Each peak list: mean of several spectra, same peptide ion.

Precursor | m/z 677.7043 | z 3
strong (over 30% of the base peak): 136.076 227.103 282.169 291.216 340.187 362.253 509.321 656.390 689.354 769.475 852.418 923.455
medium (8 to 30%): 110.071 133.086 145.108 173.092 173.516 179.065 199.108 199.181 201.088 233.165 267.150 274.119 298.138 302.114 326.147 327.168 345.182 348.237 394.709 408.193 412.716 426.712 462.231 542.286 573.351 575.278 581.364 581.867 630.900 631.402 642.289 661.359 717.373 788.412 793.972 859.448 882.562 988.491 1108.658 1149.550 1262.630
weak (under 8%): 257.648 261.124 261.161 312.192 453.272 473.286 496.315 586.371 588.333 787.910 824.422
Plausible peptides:
1) (itraq4)-HPYFYAPELLFFAK(itraq4) [0.99]
PTMs: an iTRAQ 4-plex tag on the N-terminus and an iTRAQ 4-plex tag on K14 | Theoretical neutral mass: 2030.0909 Da | Share of listed intensity explained: 77% | Bonds covered: 11 of 13
Assigned peaks:
509.321: y3
656.390: y4
362.253: y2
227.103: internal-PE
923.455: b6
291.216: y1
136.076: imm(Y)
340.187: internal-PEL
689.354: b4
852.418: b5
282.169: b1
769.475: y5
1149.550: b8
542.286: b3
575.278: b8^2
199.108: internal-PE-CO
145.108: cleaved tag
462.231: b6^2
426.712: b5^2
110.071: imm(H)
882.562: y6
642.289: internal-PYFYA
233.165: internal-LF-CO
408.193: internal-PYF
1108.658: y8
1262.630: b9
298.138: internal-APE
345.182: b4^2
661.359: a4
261.124: internal-PY
824.422: a5
453.272: internal-PELL
261.161: internal-LF

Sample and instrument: Sample species: Plasmodium falciparum. The fragments were produced by HCD.